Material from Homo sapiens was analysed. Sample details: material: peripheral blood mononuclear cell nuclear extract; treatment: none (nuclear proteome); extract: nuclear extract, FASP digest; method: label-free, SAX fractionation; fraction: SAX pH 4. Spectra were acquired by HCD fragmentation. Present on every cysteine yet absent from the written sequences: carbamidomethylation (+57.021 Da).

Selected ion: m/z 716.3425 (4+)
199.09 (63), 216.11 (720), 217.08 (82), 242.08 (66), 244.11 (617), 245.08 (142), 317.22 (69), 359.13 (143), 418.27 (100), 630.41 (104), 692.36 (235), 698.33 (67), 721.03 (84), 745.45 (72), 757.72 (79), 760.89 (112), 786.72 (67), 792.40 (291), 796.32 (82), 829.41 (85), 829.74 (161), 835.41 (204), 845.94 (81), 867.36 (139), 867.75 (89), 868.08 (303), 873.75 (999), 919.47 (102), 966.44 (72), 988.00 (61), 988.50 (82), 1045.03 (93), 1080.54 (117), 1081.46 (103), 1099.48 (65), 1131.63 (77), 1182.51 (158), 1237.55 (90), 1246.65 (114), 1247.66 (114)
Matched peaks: 216.11: a_2, 217.08: internal-ES, 244.11: b_2, 245.08: internal-DE, 317.22: y_3, 359.13: b_3, 418.27: y_4, 630.41: y_6, 692.36: y_12++, 745.45: y_7, 760.89: y_13++, 792.40: y_21+++, 835.41: y_22+++, 845.94: y_15++, 873.75: y_23+++, 919.47: y_16++, 988.00: y_17++, 988.50: y_17++ isotope, 1045.03: y_18++, 1080.54: y_19++, 1131.63: y_10, 1246.65: y_11, 1247.66: y_11 isotope
Best hit: GWDESQANHFAVHHDEEKDVITGLK - 99%
Mods: none | Chemical formula: C125H184N36O42 | Error: +1.4 ppm | Bonds covered: 16 of 24 | Source protein: NADPH oxidase 2 (CYBB, P04839) | Organism: Homo sapiens | Observed mass: 2861.341 Da